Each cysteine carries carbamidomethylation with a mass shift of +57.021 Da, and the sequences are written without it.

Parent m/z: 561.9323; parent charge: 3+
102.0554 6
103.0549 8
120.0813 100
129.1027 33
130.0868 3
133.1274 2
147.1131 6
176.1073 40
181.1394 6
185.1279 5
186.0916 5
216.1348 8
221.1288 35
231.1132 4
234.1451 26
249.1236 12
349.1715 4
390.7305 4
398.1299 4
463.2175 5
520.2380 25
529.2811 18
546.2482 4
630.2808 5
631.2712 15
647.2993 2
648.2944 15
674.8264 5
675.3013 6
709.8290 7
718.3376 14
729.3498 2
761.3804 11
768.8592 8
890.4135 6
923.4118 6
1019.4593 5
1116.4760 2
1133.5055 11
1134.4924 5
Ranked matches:
- FTSSKNEELQGNDSK: 0.99
PTMs: none; Molecular formula: C69H110N20O29; Calculated mass: 1682.7748 Da; Precursor error: +0.2 ppm; Intensity explained: 77%; Cleavages seen: 13 of 14; Protein's organism: Homo sapiens
Identified fragments:
- 102.0554: imm. E
- 120.0813: imm. F
- 129.1027: y1-H2O
- 130.0868: y1-NH3
- 147.1131: y1
- 216.1348: y2-H2O
- 221.1288: a2
- 231.1132: b2-H2O
- 234.1451: y2
- 249.1236: b2
- 349.1715: y3
- 463.2175: y4
- 520.2380: y5
- 630.2808: y6-H2O
- 631.2712: y6-NH3
- 648.2944: y6
- 674.8264: y12^2+
- 709.8290: y13-NH3^2+
- 718.3376: y13^2+
- 761.3804: y7
- 768.8592: y14^2+
- 890.4135: y8
- 923.4118: b8
- 1019.4593: y9
- 1116.4760: y10-NH3
- 1133.5055: y10

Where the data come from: This sample is of Homo sapiens origin. The technique used to fragment the peptides was HCD.